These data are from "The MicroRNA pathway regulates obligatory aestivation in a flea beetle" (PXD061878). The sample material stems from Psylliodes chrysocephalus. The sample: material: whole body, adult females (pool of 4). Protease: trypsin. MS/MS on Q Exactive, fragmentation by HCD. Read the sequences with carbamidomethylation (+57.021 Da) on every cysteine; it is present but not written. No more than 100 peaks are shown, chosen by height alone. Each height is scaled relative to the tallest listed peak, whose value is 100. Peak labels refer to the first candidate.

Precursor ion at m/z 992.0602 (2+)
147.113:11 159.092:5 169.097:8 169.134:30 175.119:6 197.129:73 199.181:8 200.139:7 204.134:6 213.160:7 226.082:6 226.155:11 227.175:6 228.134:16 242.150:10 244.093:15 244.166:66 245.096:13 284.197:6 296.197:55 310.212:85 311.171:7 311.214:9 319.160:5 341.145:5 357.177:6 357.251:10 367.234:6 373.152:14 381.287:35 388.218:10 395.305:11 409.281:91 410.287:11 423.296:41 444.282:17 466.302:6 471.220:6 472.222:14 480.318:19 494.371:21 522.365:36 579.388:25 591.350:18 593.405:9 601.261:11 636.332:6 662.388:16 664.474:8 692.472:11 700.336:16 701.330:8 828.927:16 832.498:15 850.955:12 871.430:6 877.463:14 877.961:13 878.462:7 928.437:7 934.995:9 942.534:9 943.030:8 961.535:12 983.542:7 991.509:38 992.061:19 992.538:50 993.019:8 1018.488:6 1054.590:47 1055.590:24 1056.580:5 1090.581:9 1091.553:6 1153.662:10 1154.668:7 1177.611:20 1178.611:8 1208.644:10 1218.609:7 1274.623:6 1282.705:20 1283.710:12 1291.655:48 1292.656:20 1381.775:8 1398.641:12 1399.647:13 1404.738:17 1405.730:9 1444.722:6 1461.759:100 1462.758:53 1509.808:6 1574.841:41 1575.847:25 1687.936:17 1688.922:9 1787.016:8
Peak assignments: 147.113 y1, 169.134 a2, 197.129 b2, 199.181 internal LI-CO, 200.139 internal IN-CO, 213.160 internal VL, 226.155 y2-H2O, 227.175 internal LI, 228.134 internal IN, 242.150 internal GLA, 244.166 y2, 284.197 internal LIG, 296.197 b3, 310.212 internal PVL, 311.214 internal PVL isotope, 357.251 y3, 381.287 a4, 409.281 b4, 410.287 b4 isotope, 423.296 internal PVLI, 444.282 y4, 480.318 internal PVLIG, 494.371 a5, 522.365 b5, 579.388 b6, 591.350 y5, 593.405 internal PVLIGI, 662.388 y6, 664.474 a7, 692.472 b7, 832.498 y8, 942.534 y18^2, 943.030 y18^2 isotope, 961.535 y9, 983.542 prec-NH3^2, 992.061 prec^2, 1090.581 y10, 1177.611 y11, 1178.611 y11 isotope, 1208.644 b12, 1274.623 y12-NH3, 1291.655 y12, 1292.656 y12 isotope, 1404.738 y13, 1405.730 y13 isotope, 1444.722 y14-NH3, 1461.759 y14, 1462.758 y14 isotope, 1574.841 y15, 1575.847 y15 isotope, 1687.936 y16
Proposed peptide: VPVLIGINSEEGLAFSLPK [99%]
Elemental formula: C92H151N21O27
Precursor error: -1.5 ppm
Intensity explained: 68%
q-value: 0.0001
Species: Psylliodes chrysocephalus